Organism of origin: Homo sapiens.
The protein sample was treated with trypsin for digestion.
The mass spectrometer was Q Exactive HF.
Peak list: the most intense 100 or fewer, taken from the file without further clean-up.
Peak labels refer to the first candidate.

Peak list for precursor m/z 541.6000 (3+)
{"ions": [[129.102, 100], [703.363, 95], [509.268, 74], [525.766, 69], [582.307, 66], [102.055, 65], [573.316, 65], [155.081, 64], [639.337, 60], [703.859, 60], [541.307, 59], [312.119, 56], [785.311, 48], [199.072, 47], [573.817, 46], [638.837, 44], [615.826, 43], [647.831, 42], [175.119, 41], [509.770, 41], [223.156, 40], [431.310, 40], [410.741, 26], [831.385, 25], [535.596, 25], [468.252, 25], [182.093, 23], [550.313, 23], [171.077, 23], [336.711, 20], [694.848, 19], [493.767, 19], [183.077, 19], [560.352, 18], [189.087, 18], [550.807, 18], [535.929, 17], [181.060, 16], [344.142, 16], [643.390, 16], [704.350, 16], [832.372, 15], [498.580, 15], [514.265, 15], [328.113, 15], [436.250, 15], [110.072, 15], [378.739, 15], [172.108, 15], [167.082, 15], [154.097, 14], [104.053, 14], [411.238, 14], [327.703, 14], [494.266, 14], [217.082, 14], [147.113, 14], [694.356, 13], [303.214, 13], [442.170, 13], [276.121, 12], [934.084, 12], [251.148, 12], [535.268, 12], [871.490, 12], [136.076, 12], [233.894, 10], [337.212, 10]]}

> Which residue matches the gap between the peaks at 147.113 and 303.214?
Subtraction gives 156.101, which matches the residue mass of arginine (R) (156.101).

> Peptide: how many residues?
Residue count: 13.

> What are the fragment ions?
147.113 y1; 303.214 y2; 431.310 y3; 560.352 y4; 410.741 y6++; 468.252 y7++; 525.766 y8++; 582.307 y9++; 647.831 y10++; 129.102 y1-H2O; 643.390 y5-CH4SO; 378.739 y6-CH4SO++; 493.767 y8-CH4SO++; 550.313 y9-CH4SO++; 615.826 y10-CH4SO++; 182.093 b2-H2O; 183.077 b2-NH3; 312.119 b3-NH3; 442.170 b4-H2O; 785.311 b7-H2O; 172.108 a2; 535.596 precursor-H2O+++; 102.055 E immonium; 104.053 M immonium; 411.238 y6++ iso1; 494.266 y8-CH4SO++ iso1; 535.929 precursor-H2O+++ iso1

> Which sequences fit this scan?
QAEMLDDLM[Oxidation]EKRK (prob. 99%)